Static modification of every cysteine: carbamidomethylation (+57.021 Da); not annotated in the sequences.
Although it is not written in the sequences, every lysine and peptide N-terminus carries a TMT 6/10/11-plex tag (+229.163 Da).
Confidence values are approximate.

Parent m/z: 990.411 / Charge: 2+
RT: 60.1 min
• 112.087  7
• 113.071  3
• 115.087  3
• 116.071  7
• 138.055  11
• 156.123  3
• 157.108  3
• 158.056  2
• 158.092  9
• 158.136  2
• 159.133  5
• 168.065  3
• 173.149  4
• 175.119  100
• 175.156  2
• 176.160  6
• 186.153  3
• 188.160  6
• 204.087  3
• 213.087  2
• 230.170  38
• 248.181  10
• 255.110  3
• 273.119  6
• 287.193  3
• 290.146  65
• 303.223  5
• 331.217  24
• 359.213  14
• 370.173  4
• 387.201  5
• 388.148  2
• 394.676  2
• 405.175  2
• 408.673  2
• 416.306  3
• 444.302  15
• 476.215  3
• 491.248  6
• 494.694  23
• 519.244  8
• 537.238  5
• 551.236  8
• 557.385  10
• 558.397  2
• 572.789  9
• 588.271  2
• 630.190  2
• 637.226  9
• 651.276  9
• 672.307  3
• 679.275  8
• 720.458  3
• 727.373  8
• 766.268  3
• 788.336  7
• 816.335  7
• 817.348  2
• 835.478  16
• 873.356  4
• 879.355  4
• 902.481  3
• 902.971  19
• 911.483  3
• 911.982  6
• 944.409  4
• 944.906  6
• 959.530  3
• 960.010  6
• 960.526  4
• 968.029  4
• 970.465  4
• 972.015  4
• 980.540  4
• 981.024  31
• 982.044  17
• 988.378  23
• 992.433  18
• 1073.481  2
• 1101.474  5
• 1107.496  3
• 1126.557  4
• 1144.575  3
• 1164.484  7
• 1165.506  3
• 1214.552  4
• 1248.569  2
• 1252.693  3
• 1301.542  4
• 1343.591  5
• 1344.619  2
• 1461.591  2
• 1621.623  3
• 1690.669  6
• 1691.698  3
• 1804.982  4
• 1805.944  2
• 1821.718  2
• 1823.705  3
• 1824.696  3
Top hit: unknown
Precursor neutral mass: 1978.807 Da

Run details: The sample originates from Bos taurus. Recorded for this sample: material: serum. Proteins were digested with trypsin. Spectra from Q Exactive.